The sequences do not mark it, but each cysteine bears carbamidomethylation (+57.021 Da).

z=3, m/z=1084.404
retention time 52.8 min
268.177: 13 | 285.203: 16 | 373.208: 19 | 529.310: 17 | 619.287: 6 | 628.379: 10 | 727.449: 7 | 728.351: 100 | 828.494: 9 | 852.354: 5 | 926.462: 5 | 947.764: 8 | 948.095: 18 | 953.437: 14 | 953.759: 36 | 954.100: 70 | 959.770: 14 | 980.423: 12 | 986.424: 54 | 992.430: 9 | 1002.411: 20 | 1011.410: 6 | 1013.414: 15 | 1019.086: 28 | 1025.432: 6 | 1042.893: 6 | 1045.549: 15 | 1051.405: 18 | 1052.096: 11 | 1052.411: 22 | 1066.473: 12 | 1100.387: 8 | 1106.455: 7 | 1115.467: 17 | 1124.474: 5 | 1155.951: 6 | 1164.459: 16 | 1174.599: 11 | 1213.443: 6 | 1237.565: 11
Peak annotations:
* 268.177 = b2-NH3+
* 285.203 = b2+
* 373.208 = y3+
* 529.310 = y4+
* 619.287 = b11++
* 628.379 = y5+
* 727.449 = y6+
* 728.351 = b6+
* 828.494 = y7+
* 1045.549 = y9+
* 1100.387 = y19-H3PO4++
* 1174.599 = y10+
* 1213.443 = y21-H3PO4++
* 1237.565 = b11+
Peptide matches:
  KRPACDPEPGES[Phospho]GS[Phospho]S[Phospho]S[Phospho]DEGCTVVRPEK, probability 0.85
Modifications: phosphorylation on S12, phosphorylation on S14, phosphorylation on S15 and phosphorylation on S16
Molecular formula: C117H195N37O59P4S2
Monoisotopic mass: 3250.1788 Da
Protein's organism: Homo sapiens
Order not fixed by the main ion series: K1-R2, P3-D6, P7-E11, S12-D17, G19-C20, P25-K27

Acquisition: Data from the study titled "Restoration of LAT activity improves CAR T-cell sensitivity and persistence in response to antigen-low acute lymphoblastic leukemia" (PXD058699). Origin (species): Homo sapiens. Recorded for this sample: strain: Jurkat (CD22BBz CAR clone) co-incubated with NALM6; material: cells; time: 15 min co-incubation; extract: phosphopeptides (TiO2 and Fe-NTA enrichment); fraction: high pH fraction 6. Protease for the digest: trypsin. Instrument: Q Exactive HF-X; fragmentation: HCD.